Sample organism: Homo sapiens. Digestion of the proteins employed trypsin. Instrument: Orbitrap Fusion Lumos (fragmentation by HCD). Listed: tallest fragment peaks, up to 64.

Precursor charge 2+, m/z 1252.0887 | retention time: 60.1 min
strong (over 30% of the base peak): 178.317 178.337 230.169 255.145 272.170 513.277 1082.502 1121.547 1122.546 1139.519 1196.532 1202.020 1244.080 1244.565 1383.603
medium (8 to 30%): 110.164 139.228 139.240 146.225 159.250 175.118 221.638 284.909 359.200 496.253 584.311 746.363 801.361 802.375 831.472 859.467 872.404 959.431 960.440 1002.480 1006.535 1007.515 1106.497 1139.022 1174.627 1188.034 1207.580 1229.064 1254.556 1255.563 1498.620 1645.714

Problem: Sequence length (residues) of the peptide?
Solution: Number of residues: 20.

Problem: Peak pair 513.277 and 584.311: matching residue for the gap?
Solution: The observed gap, 71.034, agrees with the residue mass of alanine (A), 71.037.

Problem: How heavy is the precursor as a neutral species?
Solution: First m/z − 1.00728, then × 2: 2502.163 Da.

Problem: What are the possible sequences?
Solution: INNC(cam)K(tmt)FDEFFSAGC(cam)APGSPR
Probability correct: 99%

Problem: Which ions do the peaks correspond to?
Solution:
y_1: 175.118
y_2: 272.170
y_3: 359.200
y_5: 513.277
y_6: 584.311
y_8: 801.361
y_9: 872.404
y_10: 959.431
y_11: 1106.497
b_5: 859.467
b_6: 1006.535
b_7: 1121.547
b_14^2: 960.440
y_2-17: 255.145
y_5-17: 496.253
a_5: 831.472
intact tag: 230.169
b_7 M+1: 1122.546

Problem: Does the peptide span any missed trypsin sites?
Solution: The sequence shows 1: after K5.

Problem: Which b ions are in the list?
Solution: b5, b6, b7 and b14.

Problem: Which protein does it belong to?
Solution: Serotransferrin (TF, Q29443, Bos taurus), residues 494 to 513.

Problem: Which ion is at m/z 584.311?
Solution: m/z 584.311: y_6, the last 6 residues (APGSPR), charge 1+.